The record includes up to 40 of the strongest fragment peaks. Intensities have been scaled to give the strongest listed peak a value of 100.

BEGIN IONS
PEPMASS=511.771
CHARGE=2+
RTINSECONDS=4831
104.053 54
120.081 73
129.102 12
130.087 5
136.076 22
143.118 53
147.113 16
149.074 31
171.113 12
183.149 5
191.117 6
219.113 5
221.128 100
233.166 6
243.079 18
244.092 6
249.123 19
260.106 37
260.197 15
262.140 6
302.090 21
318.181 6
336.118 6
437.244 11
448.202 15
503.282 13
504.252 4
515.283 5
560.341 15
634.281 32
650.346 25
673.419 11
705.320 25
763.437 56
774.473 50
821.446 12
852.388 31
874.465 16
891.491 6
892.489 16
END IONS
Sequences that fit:
1. MQLFNELK - 99%
Formula: C46H75N11O13S
Monoisotopic mass: 1021.5267 Da
Intensity explained: 41%
Bonds covered: 6 of 7
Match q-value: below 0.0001
Species: Liquorilactobacillus hordei
Precursor neutral mass: 1021.527 Da
Residues the ladder does not order: N5-E6
Peak assignments:
ion	m/z
M immonium	104.053
F immonium	120.081
y1-H2O	129.102
y1-NH3	130.087
y1	147.113
b2-NH3	243.079
b2	260.106
y2	260.197
y7-H2O++	437.244
y4	503.282
y5	650.346
y6	763.437
y7-NH3	874.465
y7	891.491
Another precursor seems to contribute: GIFAWGEDK [z=2] - b2 171.113, y2 262.140, b3 318.181, y4 448.202, y5 634.281, y6 705.320, y7 852.388

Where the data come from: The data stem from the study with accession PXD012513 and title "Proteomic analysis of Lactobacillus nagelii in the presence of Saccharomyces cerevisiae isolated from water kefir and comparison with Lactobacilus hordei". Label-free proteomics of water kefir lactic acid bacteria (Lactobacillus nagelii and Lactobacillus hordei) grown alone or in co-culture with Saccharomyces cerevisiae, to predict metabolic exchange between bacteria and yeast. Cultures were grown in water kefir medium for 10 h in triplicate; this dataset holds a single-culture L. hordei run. Sample details: organism: Liquorilactobacillus hordei; strain: TMW 1.1822; material: whole culture cells; treatment: none (single culture); time: 10 hour; medium: water kefir medium. Digestion was done with trypsin. Mass spectrometer: Q Exactive HF. Fragmentation method: HCD.